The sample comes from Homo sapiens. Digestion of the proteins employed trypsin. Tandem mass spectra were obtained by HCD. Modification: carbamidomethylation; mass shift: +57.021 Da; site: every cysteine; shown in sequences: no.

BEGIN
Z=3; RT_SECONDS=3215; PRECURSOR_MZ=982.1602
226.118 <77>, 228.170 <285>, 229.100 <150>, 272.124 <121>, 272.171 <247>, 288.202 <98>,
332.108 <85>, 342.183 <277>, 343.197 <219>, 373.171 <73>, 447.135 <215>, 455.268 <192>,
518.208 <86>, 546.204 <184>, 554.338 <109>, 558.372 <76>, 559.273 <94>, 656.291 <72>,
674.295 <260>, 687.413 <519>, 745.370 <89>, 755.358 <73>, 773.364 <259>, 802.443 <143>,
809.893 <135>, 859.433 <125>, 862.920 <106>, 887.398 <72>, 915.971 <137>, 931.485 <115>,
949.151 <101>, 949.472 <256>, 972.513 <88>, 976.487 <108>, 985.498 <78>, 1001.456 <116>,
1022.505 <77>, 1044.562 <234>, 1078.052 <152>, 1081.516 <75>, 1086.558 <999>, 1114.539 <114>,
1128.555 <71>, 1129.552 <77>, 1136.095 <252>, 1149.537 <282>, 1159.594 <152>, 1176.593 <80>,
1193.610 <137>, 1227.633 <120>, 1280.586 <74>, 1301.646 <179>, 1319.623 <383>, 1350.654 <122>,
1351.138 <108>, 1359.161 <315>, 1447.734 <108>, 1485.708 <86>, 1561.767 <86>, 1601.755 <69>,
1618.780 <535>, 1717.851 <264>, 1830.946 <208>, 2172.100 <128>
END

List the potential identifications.
1. VKDTDDVPMILVGNKCDLEDERVVGK | 99%

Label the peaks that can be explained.
y19++ at 1086.56; y14 at 1618.78; y6 at 687.41; y11 at 1319.62; y24++ at 1359.16; b2 at 228.17; internal-PMI at 342.18; y15 at 1717.85; b6 at 674.30; b7 at 773.36; y20++ at 1136.10; y9 at 1044.56; b3 at 343.20; internal-DTDD at 447.14; y16 at 1830.95; internal-PMIL at 455.27; y23++ at 1301.65; y10 at 1159.59; y19-NH3++ at 1078.05; internal-PM at 229.10; y7 at 802.44; y16++ at 915.97; y21++ at 1193.61; y14++ at 809.89; y19 at 2172.10; y15++ at 859.43; y24-NH3++ at 1350.65; b11 at 1227.63; b9 at 1001.46; y8 at 931.49; b10 at 1114.54; internal-PMILV at 554.34; precursor-NH3+++ at 976.49; y12 at 1447.73; b5 at 559.27; a7 at 745.37; y17++ at 972.51; y13 at 1561.77; internal-DTD at 332.11; b20++ at 1129.55; y5 at 558.37; b7-H2O at 755.36; b6-H2O at 656.29; y14-NH3 at 1601.76

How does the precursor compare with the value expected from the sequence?
m/z (calc) = 982.1633; error = -3.2 ppm.

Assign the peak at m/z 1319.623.
Ion y11 is the peak at m/z 1319.623: the last 11 residues (CDLEDERVVGK), charge 1+.

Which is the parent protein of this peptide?
Ras-related protein Rap-1b (RAP1B, P61224), residues 103 to 128 (not unique: other genes encoding it, 1).